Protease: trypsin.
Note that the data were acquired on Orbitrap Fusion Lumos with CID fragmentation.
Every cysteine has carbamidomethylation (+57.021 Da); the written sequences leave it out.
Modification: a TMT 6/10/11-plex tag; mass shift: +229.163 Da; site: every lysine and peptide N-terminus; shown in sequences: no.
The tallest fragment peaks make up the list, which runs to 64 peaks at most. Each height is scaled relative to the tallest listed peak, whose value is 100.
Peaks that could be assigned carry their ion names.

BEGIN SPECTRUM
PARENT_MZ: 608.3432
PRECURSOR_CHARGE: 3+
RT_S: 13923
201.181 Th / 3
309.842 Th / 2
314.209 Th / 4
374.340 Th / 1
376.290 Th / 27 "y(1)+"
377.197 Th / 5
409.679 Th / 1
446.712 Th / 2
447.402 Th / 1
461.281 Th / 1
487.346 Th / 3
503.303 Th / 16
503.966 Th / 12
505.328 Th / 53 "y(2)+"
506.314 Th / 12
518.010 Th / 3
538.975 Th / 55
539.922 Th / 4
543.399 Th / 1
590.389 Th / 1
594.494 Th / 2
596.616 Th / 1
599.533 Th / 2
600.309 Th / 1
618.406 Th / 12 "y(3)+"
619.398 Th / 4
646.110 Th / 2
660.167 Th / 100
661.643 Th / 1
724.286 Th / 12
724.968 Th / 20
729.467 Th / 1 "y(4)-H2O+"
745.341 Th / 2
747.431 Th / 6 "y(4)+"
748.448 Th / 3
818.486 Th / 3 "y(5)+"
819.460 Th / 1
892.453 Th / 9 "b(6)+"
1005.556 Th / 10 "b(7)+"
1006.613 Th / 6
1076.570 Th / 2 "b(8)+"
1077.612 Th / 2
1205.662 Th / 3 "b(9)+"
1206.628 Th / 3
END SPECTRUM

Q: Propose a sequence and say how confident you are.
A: DLTDAFLAEIEK - firm, 99%

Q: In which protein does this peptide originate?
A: Cytochrome P450 2D3 (Cyp2d3, P12938), residues 273 to 284.

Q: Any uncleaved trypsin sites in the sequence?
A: None.